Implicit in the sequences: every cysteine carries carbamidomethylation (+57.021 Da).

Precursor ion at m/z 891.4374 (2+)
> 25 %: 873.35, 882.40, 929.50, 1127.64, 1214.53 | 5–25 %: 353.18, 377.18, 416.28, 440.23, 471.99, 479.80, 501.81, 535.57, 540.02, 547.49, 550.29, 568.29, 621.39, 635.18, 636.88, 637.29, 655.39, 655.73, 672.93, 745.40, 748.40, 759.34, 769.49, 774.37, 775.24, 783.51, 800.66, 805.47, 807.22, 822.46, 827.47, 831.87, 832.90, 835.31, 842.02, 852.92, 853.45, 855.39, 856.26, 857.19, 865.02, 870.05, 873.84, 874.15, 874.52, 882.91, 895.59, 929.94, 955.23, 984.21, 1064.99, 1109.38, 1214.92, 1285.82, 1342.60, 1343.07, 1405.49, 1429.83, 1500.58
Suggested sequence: APIASGASPTPNGNSSRPT 0.99
Mods: none | Formula: C73H120N24O28 | Calculated monoisotopic mass: 1780.8704 Da | Precursor mass error: -5.7 ppm | Cleavages seen: 9 of 18 | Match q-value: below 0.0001 | From protein: Uncharacterized protein (AB1Y20_018017, A0AB34JQK3) | Protein positions: 572-590 | Protein's organism: Prymnesium parvum | Measured neutral mass: 1780.860 Da | Residues the ladder does not order: A1-I3, P9-T10, P11-N14, S15-R17, P18-T19
Fragment ions:
ion	m/z
b4	353.18
b5	440.23
y5	547.49
b7-H2O	550.29
b7	568.29
b8-H2O	637.29
b8	655.39
b17 2+	783.51
b10	853.45
p-H2O 2+	882.40
y9	929.50
y11	1127.64
y12	1214.53
y13	1285.82
y14	1342.60
y15	1429.83
y16	1500.58

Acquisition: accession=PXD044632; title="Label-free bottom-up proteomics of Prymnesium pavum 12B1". Taxonomy: Prymnesium parvum. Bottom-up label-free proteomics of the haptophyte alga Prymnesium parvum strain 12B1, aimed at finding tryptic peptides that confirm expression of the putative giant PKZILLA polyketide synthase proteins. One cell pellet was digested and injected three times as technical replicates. The peptides come from proteins digested with trypsin. The peptide ions were fragmented by CID; the mass spectrometer was Orbitrap Fusion. Fragment tolerance: 0.5 m/z.